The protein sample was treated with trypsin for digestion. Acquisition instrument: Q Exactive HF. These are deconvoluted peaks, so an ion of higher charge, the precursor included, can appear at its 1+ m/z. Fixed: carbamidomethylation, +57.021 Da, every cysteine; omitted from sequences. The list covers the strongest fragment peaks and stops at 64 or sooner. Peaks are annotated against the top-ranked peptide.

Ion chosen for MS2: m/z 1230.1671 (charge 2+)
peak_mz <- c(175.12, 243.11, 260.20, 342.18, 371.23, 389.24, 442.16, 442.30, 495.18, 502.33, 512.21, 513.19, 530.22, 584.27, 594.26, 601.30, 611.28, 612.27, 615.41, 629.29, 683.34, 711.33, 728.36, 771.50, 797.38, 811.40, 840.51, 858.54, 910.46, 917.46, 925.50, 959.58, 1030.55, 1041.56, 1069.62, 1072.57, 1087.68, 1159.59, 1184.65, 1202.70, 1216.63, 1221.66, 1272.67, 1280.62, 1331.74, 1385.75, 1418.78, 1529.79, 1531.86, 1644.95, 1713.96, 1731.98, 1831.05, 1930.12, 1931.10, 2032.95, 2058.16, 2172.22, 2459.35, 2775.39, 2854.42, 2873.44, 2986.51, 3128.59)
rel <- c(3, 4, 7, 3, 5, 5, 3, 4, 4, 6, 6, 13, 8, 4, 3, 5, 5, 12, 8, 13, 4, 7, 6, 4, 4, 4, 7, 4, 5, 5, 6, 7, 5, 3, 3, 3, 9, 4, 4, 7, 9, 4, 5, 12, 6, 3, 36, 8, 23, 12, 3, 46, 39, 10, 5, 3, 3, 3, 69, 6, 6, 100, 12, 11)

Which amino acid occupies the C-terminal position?
It is lysine (K).

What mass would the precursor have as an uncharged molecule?
The m/z less the proton mass (1.00728), all multiplied by 2, is 2458.320 Da.

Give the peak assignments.
y(2) = 260.20, y(3) = 389.24, y(4) = 502.33, y(5) = 615.41, y(7) = 771.50, y(9) = 959.58, y(10) = 1087.68, y(11) = 1202.70, y(12) = 1331.74, y(13) = 1418.78, y(14) = 1531.86, y(15) = 1644.95, y(16) = 1731.98, y(17) = 1831.05, y(18) = 1930.12, y(20) = 2058.16, y(21) = 2172.22, b(6) = 530.22, b(7) = 629.29, b(8) = 728.36, b(11) = 1041.56, y(3)-H2O = 371.23, y(16)-H2O = 1713.96, b(5)-NH3 = 442.16, b(6)-H2O = 512.21, b(6)-NH3 = 513.19, b(7)-H2O = 611.28, b(7)-NH3 = 612.27, b(8)-NH3 = 711.33, b(9)-H2O = 797.38, b(10)-H2O = 910.46, a(7) = 601.30, precursor-NH3++ = 1221.66, internal-NGA = 243.11, internal-NGAV = 342.18

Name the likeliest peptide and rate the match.
SAENGAVVSLISEDKTSGVLLELK (99%)

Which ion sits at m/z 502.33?
m/z 502.33 is assigned as y(4), that is, the last 4 residues (LELK), charge 1+.